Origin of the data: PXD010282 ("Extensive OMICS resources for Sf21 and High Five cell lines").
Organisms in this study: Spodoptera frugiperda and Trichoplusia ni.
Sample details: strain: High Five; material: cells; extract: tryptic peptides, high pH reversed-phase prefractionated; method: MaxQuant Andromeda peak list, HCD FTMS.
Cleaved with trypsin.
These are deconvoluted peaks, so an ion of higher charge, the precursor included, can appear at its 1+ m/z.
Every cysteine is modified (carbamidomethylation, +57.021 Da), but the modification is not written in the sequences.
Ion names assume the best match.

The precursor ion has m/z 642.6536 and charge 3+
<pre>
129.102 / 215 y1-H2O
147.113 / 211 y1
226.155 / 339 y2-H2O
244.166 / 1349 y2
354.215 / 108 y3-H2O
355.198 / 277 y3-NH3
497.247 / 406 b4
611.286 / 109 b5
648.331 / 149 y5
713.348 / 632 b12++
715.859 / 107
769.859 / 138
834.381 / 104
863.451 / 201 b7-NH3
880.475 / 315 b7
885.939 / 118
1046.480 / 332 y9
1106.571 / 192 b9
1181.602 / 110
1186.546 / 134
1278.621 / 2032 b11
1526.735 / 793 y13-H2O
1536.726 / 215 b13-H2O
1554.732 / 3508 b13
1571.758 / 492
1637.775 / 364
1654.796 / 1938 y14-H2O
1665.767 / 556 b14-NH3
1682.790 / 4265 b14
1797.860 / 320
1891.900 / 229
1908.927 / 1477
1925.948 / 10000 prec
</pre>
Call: RPQDNLRPEGDFEQPK, 0.99
Explained intensity: 89%; Species: Trichoplusia ni; Residues whose order the peaks leave open: R1-D4, L6-R7, P8-E9, G10-D11